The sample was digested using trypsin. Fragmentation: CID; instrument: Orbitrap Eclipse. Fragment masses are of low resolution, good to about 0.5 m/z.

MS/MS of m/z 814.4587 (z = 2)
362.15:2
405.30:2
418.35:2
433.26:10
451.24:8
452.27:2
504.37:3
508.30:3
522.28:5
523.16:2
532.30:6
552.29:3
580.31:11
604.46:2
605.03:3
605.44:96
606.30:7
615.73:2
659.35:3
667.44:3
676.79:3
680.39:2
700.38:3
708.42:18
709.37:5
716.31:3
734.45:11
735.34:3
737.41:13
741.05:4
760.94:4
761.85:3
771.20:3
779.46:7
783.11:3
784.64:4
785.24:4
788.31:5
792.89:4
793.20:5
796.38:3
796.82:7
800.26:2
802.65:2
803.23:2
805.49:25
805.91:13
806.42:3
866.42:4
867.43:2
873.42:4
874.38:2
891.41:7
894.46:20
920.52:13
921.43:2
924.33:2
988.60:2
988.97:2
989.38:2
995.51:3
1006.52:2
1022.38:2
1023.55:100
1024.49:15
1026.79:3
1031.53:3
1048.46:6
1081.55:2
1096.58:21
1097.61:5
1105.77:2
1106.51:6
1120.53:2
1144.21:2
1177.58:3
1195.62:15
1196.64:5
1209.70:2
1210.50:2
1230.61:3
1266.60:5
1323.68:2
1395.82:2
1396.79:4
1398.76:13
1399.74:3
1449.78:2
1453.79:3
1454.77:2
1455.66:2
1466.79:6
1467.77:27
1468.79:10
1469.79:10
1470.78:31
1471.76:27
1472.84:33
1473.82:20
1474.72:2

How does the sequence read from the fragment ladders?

The precursor's neutral mass is 1626.903 Da, given m/z 814.4587 and charge 2+.

The y-ion series, read from the C-terminus, with a start of 19.018 (water plus a proton):
y1 451.24: +432.22 = K(+304.21)
y2 508.30: +57.06 = G
y3 605.44: +97.14 = P
y4 734.45: +129.01 = E
y5 920.52: +186.07 = W
y7 1195.62: +275.10 = a gap (could be C(+57.02) + D, or F + Q, or M(+15.99) + Q, in either order)
y8 1266.60: +70.98 = A
Last y ion to whole peptide (MH+): 361.31 = G with the terminal +304.21

b ions, from the N-terminus, starting at a proton (1.007):
b1 362.15: +361.14 = G with the terminal +304.21
b2 433.26: +71.11 = A
b3 580.31: +147.05 = F
b4 708.42: +128.11 = Q
b5 894.46: +186.04 = W
b6 1023.55: +129.09 = E
b7 1120.53: +96.98 = P
Taking water and the last b ion from MH+ leaves 489.37 = a gap (could be G + K(+304.21), in either order)

The spectrum is assigned to (tmtpro)-GAFQWEPGK(tmtpro), calculated mass 1626.902 Da.

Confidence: near certain, 99%
Assigned peaks: b1 (362.15); a2 (405.30); b2 (433.26); y1 (451.24); y1 13C (452.27); y2 (508.30); a3 (552.29); b3 (580.31); y3 (605.44); y3 13C (606.30); a4 (680.39); b4 (708.42); b4 13C (709.37); y4 (734.45); y4 13C (735.34); prec-18^2+ (805.49); b5 (894.46); y5 (920.52); y5 13C (921.43); a6 (995.51); b6-17 (1006.52); b6 (1023.55); b6 13C (1024.49); y6-17 (1031.53); b7 (1120.53); y7 (1195.62); y7 13C (1196.64); y8 (1266.60)